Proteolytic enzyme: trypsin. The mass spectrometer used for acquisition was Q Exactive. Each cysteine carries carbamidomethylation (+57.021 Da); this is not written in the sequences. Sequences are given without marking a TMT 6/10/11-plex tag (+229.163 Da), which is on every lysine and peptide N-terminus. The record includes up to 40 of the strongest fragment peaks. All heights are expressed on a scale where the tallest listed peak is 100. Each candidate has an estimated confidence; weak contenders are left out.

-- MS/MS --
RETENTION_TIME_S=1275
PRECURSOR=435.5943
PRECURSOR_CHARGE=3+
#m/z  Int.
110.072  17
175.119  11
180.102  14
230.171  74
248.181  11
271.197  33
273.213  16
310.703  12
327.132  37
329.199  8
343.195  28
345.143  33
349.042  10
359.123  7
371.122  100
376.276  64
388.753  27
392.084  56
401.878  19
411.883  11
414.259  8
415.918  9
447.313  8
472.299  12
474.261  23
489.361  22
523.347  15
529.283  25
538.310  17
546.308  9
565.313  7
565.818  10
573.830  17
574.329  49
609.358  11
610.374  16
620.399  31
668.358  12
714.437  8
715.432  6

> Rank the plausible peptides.
* PSDRPFK	98%

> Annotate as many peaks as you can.
376.276 (y1), 523.347 (y2), 620.399 (y3), 310.703 (y3++), 388.753 (y4++), 414.259 (b2), 529.283 (b3), 343.195 (b4++), 668.358 (b4-NH3), 230.171 (whole tag)

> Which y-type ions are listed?
y1, y2, y3 and y4.

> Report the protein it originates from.
Microtubule-associated protein 1 light chain 3 alpha (Map1lc3a, Q91VR7), residues 2 to 8.

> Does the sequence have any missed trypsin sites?
No missed cleavages.

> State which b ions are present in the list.
b2, b3 and b4.